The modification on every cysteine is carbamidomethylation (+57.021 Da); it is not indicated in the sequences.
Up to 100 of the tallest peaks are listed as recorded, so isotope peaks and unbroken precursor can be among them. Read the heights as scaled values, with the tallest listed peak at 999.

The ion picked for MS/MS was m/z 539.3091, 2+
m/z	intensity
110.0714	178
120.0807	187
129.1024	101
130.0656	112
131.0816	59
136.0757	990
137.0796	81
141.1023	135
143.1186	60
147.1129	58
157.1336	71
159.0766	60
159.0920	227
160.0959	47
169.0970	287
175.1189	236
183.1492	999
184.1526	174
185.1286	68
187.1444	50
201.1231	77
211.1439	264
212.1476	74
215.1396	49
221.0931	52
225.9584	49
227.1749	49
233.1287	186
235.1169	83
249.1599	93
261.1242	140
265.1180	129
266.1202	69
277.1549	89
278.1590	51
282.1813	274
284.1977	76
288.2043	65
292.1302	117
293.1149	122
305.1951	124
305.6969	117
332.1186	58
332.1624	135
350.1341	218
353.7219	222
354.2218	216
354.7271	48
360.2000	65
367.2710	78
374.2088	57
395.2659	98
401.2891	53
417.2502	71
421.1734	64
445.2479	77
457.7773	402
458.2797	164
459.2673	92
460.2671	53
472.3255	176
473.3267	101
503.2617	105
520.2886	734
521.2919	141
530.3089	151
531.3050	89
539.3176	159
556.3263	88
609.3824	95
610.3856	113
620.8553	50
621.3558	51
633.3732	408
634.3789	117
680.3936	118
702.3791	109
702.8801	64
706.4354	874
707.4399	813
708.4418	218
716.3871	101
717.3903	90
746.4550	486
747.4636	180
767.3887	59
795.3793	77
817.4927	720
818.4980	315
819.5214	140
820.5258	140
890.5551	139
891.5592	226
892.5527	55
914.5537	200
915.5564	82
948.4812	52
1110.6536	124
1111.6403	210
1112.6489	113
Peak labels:
120.0807  immonium F
136.0757  immonium Y
137.0796  immonium Y M+1
175.1189  y1
233.1287  a2
261.1242  b2
282.1813  PAL internal
332.1624  b3
395.2659  PALL internal
417.2502  a4
445.2479  b4
457.7773  y8^2
458.2797  y8^2 M+1
503.2617  y4-NH3
520.2886  y4
521.2919  y4 M+1
530.3089  p-H2O^2
633.3732  y5
634.3789  y5 M+1
746.4550  y6
747.4636  y6 M+1
817.4927  y7
818.4980  y7 M+1
914.5537  y8
915.5564  y8 M+1
Proposed peptide: YPALLPTFR - high
Elemental formula: C53H80N12O12
Monoisotopic mass: 1076.6019 Da
Neutral mass: 1076.604 Da
Stretches of unproven order: P6-F8

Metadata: Sample from Scophthalmus maximus. Experimental condition: material: liver lipid droplets; time: 48 hours post-injection; treatment: PBS injection (control). The protease used was trypsin. Instrument and fragmentation method: Q Exactive HF, HCD.